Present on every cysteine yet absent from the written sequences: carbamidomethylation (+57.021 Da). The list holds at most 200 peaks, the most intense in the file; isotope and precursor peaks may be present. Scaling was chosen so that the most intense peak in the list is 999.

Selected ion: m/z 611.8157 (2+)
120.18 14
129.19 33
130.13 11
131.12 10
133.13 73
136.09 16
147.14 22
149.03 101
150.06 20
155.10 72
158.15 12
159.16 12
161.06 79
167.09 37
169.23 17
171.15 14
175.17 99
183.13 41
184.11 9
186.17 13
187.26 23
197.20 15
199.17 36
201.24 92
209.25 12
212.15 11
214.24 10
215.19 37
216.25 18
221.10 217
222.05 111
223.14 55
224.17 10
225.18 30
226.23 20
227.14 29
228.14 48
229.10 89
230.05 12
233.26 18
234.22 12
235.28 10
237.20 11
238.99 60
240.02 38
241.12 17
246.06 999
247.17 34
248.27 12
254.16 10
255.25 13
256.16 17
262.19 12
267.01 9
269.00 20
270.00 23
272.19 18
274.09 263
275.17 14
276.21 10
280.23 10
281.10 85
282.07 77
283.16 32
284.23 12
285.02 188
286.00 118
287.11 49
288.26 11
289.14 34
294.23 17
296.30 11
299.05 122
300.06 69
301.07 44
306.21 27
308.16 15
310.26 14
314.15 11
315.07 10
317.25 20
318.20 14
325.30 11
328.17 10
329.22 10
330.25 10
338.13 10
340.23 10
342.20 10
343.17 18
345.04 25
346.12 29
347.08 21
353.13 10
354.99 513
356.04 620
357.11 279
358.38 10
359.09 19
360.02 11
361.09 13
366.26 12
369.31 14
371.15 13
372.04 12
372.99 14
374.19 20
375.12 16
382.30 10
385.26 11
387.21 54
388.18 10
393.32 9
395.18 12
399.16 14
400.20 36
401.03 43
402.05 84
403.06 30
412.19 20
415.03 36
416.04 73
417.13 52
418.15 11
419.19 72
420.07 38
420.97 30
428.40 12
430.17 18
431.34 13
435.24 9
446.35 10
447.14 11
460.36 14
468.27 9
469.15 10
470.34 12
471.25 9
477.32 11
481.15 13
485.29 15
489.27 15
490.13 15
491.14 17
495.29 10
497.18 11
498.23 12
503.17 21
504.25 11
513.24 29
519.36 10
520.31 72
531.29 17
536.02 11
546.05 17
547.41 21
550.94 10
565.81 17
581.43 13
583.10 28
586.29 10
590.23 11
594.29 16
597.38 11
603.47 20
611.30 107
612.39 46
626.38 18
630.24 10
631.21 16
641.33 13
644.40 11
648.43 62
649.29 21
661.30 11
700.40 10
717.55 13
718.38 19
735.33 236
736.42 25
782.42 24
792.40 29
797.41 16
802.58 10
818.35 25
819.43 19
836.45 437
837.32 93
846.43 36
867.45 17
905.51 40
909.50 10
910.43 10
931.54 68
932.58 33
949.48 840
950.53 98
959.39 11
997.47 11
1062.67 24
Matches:
* CILTSQTLMR (prob. 99%)
PTMs: only the fixed ones; Chemical formula: C50H91N15O16S2; Calculated mass: 1221.6210 Da; Matched intensity: 36%; Taxon: Homo sapiens; Precursor neutral mass: 1221.617 Da; Peptide ends: one end was not made by the enzyme
Ions assigned: y1 175.17, a2 246.06, b2 274.09, y2-NH3 289.14, y2 306.21, b3 387.21, b3 M+1 388.18, y3 419.19, y4 520.31, y6 735.33, y6 M+1 736.42, y7-H2O 818.35, y7 836.45, y7 M+1 837.32, y8-H2O 931.54, y8-H2O M+1 932.58, y8 949.48, y8 M+1 950.53, y9 1062.67

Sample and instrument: In terms of species, the sample is from Homo sapiens. Sample details: run type: fraction series; strain: HCCLM3; material: cultured cells; health: hepatocellular carcinoma; medium: DMEM with 10% fetal bovine serum; extract: whole-cell lysate tryptic peptides, high-pH reversed-phase fractionated; fraction: 6. Digest: trypsin. Peptides were fragmented with HCD and the spectra were recorded on Q Exactive HF. Low-resolution MS/MS; allow 0.5 m/z on fragment masses.